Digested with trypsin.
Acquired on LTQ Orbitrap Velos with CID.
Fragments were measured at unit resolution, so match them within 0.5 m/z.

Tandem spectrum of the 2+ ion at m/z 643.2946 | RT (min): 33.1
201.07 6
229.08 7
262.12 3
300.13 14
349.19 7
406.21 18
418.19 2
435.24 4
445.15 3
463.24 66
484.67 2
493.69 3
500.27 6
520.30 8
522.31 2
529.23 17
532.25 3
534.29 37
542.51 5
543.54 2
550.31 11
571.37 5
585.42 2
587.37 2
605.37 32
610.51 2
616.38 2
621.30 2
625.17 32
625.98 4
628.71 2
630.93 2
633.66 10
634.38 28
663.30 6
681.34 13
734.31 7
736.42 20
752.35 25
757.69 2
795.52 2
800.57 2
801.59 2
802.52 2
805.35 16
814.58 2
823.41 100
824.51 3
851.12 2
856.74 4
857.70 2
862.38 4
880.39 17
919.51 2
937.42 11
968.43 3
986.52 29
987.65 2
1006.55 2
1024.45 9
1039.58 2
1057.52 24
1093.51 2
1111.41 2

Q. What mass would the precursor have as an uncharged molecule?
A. The value is 1284.575 Da, the product of (m/z − 1.00728) and 2.

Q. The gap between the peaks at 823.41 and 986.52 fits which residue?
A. They sit 163.11 apart, and that matches tyrosine (Y) (residue mass 163.06).

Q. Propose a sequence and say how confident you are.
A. DIAYSMAAGGSSR [secure]

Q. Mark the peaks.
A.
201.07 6 a2
229.08 7 b2
262.12 3 y2
300.13 14 b3
349.19 7 y3
406.21 18 y4
418.19 2 ?
435.24 4 a4
445.15 3 ?
463.24 66 y5 or b4
484.67 2 ?
493.69 3 y10++
500.27 6 ?
520.30 8 y11-H2O++
522.31 2 ?
529.23 17 y11++
532.25 3 b5-H2O
534.29 37 y6
542.51 5 ?
543.54 2 ?
550.31 11 b5
571.37 5 ?
585.42 2 ?
587.37 2 ?
605.37 32 y7
610.51 2 ?
616.38 2 ?
621.30 2 ?
625.17 32 ?
625.98 4 ?
628.71 2 ?
630.93 2 ?
633.66 10 ?
634.38 28 prec-H2O++
663.30 6 b6-H2O
681.34 13 b6
734.31 7 b7-H2O
736.42 20 y8
752.35 25 b7
757.69 2 ?
795.52 2 ?
800.57 2 ?
801.59 2 ?
802.52 2 ?
805.35 16 b8-H2O or y9-H2O
814.58 2 ?
823.41 100 y9
824.51 3 y9 isotope
851.12 2 ?
856.74 4 ?
857.70 2 ?
862.38 4 b9-H2O
880.39 17 b9
919.51 2 ?
937.42 11 b10
968.43 3 y10-H2O
986.52 29 y10
987.65 2 y10 isotope
1006.55 2 ?
1024.45 9 b11
1039.58 2 ?
1057.52 24 y11
1093.51 2 b12-H2O
1111.41 2 b12

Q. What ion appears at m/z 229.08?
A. m/z 229.08 represents b2, namely the first 2 residues (DI), charge 1+.

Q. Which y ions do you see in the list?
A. y2, y3, y4, y6, y7, y8, y9, y10 and y11.